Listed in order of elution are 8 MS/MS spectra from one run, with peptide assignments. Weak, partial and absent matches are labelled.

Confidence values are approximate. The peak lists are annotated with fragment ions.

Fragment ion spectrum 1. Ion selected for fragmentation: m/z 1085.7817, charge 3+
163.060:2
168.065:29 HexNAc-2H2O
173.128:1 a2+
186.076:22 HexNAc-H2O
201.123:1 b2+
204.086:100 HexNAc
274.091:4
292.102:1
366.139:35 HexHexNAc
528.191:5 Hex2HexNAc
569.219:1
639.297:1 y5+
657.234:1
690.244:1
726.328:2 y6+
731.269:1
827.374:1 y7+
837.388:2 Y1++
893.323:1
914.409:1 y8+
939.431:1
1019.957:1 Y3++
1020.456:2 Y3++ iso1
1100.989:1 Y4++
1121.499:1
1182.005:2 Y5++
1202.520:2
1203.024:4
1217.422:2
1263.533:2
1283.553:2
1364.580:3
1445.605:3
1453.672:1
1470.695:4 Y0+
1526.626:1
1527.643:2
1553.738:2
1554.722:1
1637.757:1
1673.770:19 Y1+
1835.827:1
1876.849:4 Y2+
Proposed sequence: TVLENSTSYEEAK, glycosylated (about 1785 Da of glycan, composition uncertain) (confidence 90%)
Neutral mass: 3254.323 Da

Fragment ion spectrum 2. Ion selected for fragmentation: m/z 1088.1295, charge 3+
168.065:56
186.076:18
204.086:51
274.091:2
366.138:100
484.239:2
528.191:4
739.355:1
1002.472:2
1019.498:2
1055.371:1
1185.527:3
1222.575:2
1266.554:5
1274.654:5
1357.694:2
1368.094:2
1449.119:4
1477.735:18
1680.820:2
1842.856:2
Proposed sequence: unknown
Neutral mass: 3261.367 Da

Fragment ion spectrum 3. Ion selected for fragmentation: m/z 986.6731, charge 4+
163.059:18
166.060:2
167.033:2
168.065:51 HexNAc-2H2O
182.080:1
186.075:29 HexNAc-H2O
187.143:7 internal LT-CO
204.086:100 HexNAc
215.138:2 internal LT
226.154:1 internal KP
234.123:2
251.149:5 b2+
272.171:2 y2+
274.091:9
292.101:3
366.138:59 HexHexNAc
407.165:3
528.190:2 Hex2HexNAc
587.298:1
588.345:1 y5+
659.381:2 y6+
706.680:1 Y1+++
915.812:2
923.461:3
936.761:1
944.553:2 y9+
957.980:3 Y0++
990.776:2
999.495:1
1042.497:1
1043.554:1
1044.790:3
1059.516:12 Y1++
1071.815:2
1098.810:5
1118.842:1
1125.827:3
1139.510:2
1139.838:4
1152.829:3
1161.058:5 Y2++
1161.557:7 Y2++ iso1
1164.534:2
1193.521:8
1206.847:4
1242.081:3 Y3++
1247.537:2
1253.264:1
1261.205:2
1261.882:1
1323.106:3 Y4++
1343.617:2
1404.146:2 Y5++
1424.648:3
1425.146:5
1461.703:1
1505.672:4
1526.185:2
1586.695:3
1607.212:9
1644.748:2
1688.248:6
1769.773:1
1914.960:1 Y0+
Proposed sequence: IHMDC(cam)SNLTALATSKPR plus an N-glycan near 2029 Da; its composition is open (confidence 90%)
Neutral mass: 3942.663 Da

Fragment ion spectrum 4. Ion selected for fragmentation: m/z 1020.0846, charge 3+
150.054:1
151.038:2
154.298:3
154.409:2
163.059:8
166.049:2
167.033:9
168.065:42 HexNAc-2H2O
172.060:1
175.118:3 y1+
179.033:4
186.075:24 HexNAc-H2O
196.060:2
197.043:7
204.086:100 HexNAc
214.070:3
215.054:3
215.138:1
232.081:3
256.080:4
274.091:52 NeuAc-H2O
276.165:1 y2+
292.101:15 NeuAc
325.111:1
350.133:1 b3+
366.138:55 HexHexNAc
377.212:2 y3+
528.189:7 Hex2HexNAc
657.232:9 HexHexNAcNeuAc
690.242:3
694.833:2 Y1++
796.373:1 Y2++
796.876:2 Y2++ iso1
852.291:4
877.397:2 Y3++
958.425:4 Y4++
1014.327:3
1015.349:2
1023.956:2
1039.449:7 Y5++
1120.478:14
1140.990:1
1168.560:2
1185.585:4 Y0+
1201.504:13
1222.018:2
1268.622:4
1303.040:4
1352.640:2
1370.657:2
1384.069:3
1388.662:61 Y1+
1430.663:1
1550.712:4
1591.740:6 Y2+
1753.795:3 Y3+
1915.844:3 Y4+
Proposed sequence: GEYFVN(HexNAc3Hex6NeuAc1)VTTR (confidence 90%)
Modifications: an N-glycan of composition HexNAc3Hex6NeuAc1 on N6
Chemical formula: C124H196N18O70
Bonds covered: 4 of 9
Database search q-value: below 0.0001
Neutral mass: 3057.232 Da

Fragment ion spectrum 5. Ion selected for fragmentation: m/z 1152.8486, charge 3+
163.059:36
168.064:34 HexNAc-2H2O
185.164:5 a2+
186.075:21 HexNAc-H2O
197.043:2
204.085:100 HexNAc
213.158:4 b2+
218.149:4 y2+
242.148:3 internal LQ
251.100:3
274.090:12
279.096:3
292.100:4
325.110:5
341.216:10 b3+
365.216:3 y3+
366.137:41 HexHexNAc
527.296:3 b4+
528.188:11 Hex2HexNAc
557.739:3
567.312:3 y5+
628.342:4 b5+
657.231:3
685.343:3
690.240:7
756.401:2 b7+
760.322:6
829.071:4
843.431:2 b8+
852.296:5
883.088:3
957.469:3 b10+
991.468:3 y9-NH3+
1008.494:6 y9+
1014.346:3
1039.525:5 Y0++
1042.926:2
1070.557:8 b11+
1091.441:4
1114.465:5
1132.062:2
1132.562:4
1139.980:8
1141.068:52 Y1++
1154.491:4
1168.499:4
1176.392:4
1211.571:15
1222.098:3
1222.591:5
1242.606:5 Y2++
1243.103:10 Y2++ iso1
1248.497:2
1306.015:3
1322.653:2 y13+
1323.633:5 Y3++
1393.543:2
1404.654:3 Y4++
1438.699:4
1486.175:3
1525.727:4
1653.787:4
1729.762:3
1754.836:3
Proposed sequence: VLQWTGASGGLPTNETTFAK plus an N-glycan near 1378 Da; its composition is open (confidence 90%)
Neutral mass: 3455.524 Da

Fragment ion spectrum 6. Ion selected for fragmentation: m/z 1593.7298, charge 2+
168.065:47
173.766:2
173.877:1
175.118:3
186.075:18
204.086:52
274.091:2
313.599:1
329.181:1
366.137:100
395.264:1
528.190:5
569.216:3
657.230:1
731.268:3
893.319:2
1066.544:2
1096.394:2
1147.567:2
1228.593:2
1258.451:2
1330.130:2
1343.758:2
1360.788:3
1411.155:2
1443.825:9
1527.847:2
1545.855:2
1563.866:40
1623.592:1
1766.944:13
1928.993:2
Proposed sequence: unknown
Neutral mass: 3185.445 Da

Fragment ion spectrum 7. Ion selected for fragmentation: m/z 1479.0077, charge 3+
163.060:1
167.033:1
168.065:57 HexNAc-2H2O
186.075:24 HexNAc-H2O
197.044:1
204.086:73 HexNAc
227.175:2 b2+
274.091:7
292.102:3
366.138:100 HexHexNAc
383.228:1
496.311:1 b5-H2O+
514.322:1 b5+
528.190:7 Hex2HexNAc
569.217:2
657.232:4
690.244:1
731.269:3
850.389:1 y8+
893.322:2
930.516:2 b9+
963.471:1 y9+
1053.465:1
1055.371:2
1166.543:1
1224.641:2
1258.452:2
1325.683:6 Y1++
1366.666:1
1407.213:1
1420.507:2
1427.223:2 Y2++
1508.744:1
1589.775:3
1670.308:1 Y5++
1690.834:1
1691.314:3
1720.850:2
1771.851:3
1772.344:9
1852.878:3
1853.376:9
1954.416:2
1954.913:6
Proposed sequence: LLISSLSESPASVSILSQADNTSK with an N-glycan of about 1988 Da, composition not settled (confidence 90%)
Neutral mass: 4434.001 Da

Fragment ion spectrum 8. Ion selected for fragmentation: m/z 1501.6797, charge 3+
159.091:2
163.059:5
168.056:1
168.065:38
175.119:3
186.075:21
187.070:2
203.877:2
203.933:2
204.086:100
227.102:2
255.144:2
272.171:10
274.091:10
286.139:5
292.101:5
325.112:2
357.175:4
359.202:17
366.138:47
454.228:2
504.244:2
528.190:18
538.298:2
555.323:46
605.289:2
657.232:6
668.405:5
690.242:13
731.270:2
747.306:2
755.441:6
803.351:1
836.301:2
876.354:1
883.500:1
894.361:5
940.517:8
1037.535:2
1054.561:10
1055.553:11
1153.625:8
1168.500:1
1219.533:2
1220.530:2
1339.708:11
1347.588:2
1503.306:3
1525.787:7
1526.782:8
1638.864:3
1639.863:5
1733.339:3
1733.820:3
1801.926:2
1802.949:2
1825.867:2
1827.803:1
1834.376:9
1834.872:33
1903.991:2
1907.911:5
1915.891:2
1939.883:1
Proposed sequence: none found
Neutral mass: 4502.017 Da

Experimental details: Proteolytic enzyme: trypsin. The experiment used HCD for fragmentation.